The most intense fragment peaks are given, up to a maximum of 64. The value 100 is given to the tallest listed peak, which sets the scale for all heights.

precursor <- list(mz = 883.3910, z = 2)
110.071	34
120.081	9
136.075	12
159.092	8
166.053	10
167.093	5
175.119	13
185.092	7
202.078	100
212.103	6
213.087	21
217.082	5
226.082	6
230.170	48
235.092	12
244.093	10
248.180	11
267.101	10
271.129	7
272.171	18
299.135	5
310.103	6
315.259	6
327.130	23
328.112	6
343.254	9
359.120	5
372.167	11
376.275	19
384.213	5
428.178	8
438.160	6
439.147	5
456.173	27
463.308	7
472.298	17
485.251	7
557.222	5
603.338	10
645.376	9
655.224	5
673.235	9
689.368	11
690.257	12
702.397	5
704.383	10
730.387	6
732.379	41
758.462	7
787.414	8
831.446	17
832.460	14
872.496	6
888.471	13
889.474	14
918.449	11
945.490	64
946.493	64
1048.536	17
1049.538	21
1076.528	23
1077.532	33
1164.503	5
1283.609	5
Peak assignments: {"y2+": 235.092, "y6+": 690.257, "b1+": 343.254, "b2+": 472.298, "b3+": 603.338, "b4+": 732.379, "b5+": 831.446, "b6+": 888.471, "b7+": 945.490, "b8+": 1076.528, "y2-H2O+": 217.082, "y6-NH3+": 673.235, "a1+": 315.259, "a4+": 704.383, "a8+": 1048.536, "int. PDN": 327.130, "int. DNE": 359.120, "int. PDNE": 456.173, "int. PDNET": 557.222, "whole tag": 230.170, "b6+ isotope": 889.474, "b7+ isotope": 946.493, "a8+ isotope": 1049.538}
Suggested sequence: [+229.1629]-LEMEVGGMPDNETD
Posterior probability: 99%
Next best: nothing close
Modified residues: a TMT 6/10/11-plex tag on the N-terminus
Molecular formula: C69[13C]4H117N16[15N]O29S2
Calculated monoisotopic mass: 1764.7749 Da
Matched intensity: 49%
Bond coverage: 9 of 13
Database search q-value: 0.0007
Peptide ends: one end was not made by the enzyme

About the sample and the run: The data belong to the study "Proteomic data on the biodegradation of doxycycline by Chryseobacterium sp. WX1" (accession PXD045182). Sample origin: Chryseobacterium sp. P567. Experimental condition: strain: WX1; material: cells; time: 24 h; medium: doxycycline degradation medium. The proteins had been digested by trypsin. Run on Orbitrap Exploris 480, fragmented with HCD.